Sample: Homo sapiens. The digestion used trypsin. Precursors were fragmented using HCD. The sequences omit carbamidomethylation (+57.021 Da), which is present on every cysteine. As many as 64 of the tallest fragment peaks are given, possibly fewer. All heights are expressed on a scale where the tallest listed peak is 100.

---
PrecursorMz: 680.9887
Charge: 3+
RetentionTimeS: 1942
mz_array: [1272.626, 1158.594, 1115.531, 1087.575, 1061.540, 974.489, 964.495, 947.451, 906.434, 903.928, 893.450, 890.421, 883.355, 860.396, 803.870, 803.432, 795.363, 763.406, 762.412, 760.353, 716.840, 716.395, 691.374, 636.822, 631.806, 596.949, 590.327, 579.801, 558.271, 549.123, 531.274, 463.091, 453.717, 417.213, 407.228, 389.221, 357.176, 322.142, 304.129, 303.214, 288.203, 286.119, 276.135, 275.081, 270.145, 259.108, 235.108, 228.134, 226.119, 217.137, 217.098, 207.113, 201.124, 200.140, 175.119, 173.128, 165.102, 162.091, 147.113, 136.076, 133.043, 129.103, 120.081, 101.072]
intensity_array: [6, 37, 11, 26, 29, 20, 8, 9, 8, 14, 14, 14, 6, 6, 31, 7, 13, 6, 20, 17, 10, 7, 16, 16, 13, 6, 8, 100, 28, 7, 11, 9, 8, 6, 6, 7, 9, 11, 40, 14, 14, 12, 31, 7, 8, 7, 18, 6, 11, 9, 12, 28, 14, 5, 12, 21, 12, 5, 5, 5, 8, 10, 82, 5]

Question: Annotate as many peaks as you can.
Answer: 175.119 is y1, 303.214 is y2, 590.327 is y5, 691.374 is y6, 762.412 is y7, 893.450 is y8, 964.495 is y9, 1061.540 is y10, 531.274 is y10^2+, 1158.594 is y11, 579.801 is y11^2+, 1272.626 is y12, 636.822 is y12^2+, 716.840 is y13^2+, 760.353 is y14^2+, 803.870 is y15^2+, 903.928 is y17^2+, 947.451 is y18^2+, 235.108 is b2, 322.142 is b3, 883.355 is b8, 795.363 is y15-NH3^2+, 217.098 is b2-H2O, 304.129 is b3-H2O, 417.213 is b4-H2O, 207.113 is a2, 173.128 is internal-SL-CO, 201.124 is internal-SL, 275.081 is internal-CN, 120.081 is immonium F, 133.043 is immonium C(cam)

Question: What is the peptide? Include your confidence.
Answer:
1) FSSLSSCNPPAMATSAEKR, 0.99

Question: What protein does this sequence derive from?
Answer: Transcriptional activator GLI3 (GLI3, P10071), residues 1024 to 1042.